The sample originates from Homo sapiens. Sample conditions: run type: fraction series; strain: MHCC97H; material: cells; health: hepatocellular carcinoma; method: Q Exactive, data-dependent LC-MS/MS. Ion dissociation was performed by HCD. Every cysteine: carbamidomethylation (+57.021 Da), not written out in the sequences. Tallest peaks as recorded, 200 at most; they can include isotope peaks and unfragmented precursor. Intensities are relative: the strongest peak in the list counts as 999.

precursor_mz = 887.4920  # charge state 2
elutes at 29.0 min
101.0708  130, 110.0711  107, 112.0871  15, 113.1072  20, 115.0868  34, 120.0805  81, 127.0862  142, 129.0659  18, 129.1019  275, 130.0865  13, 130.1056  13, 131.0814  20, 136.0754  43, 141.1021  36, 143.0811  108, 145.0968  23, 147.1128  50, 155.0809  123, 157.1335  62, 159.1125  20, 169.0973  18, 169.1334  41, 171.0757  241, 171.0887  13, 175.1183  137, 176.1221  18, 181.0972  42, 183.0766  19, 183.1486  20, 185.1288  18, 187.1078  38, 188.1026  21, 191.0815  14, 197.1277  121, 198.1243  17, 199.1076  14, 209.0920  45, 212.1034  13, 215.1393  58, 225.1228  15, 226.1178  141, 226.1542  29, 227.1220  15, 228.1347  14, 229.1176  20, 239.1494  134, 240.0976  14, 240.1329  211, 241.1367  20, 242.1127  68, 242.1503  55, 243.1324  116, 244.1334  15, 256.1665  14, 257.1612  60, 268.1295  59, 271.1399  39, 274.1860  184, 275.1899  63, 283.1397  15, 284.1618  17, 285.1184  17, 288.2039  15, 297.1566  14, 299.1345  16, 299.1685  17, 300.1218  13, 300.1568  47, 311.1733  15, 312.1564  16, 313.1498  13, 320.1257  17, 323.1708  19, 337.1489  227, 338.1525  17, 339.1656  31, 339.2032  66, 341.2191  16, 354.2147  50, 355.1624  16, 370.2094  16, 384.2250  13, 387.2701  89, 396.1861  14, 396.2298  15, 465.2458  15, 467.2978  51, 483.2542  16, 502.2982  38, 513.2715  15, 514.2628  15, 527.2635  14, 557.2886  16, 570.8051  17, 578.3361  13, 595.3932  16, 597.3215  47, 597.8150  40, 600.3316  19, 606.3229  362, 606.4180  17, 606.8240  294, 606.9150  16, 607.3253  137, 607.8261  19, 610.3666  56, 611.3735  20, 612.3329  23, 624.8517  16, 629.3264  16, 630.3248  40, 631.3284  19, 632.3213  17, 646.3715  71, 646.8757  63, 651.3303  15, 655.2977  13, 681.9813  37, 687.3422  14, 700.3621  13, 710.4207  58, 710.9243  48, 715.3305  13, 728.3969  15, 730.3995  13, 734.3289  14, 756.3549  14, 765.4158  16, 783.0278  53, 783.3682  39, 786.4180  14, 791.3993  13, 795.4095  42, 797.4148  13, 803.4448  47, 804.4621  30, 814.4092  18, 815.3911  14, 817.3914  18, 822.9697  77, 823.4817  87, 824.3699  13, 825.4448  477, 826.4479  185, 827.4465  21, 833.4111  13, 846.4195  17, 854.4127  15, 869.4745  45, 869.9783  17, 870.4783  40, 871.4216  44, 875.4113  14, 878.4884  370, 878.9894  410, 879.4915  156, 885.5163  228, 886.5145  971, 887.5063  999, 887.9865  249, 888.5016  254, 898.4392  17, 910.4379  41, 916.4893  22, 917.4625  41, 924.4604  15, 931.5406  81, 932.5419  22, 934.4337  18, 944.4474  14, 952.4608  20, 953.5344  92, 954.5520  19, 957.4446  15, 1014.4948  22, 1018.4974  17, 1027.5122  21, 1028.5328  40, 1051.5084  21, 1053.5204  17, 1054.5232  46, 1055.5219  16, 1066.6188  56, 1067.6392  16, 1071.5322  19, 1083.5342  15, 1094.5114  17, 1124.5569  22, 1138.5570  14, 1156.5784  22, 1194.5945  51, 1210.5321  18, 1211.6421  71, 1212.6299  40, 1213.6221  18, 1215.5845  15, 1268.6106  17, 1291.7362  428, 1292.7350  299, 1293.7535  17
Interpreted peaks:
101.0708 → Q immonium
112.0871 → R-NH3 immonium
175.1183 → y1+
176.1221 → y1+ isotope
199.1076 → a2+
209.0920 → b2-H2O+
257.1612 → y2-NH3+
274.1860 → y2+
275.1899 → y2+ isotope
337.1489 → b3-H2O+
338.1525 → b3-H2O+ isotope
339.2032 → int. PQL
354.2147 → int. PQK
355.1624 → b3+
387.2701 → y3+
465.2458 → b4-H2O+
467.2978 → int. KPQL
483.2542 → b4+
502.2982 → y4+
646.3715 → y11++
646.8757 → y11++ isotope
651.3303 → int. PPEDIV
710.4207 → y12++
710.9243 → y12++ isotope
728.3969 → y6+
803.4448 → b7-H2O+
822.9697 → y14++
825.4448 → y7+
826.4479 → y7+ isotope
827.4465 → y7+ 2nd isotope
878.4884 → p-H2O++
878.9894 → p-H2O++ isotope
879.4915 → p-H2O++ 2nd isotope
931.5406 → b8-H2O+
932.5419 → b8-H2O+ isotope
953.5344 → y8+
1066.6188 → y9+
1291.7362 → y11+
1292.7350 → y11+ isotope
Suggested sequence: EPQKPQLKPPEDIVR, secure
Modifications: none
Calculated monoisotopic mass: 1772.9785 Da
Precursor mass error: -5.1 ppm
Source protein: Tight junction protein 1 (TJP1, Q07157)
Position in protein: 1328-1342